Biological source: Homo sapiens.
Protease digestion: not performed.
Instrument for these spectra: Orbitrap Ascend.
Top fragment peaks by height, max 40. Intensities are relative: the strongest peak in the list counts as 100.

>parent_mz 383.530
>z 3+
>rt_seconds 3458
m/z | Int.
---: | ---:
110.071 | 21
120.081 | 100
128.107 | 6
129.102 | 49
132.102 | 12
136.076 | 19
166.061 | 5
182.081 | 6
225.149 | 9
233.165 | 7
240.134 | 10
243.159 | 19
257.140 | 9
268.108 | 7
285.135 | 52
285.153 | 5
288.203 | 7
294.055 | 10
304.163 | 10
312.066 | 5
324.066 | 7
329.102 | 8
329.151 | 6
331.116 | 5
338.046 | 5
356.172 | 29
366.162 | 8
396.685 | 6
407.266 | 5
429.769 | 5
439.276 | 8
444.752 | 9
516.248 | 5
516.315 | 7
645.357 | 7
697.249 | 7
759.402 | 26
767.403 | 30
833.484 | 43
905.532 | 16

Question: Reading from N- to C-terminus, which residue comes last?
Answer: The residue is leucine or isoleucine (L/I).

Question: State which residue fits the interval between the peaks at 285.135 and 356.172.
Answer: Here the gap is 71.037, a match for alanine (A) with its residue mass of 71.037.

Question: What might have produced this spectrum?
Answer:
- FHAEQEKFL (confidence 90%)

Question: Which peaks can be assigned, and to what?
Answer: y1 (132.10); y3 (407.27); b2 (285.14); b3 (356.17); a2 (257.14); immonium H (110.07); immonium F (120.08)

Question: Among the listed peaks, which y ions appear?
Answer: y1 and y3.

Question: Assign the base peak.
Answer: At m/z 120.081: immonium F, corresponding to the immonium ion of phenylalanine.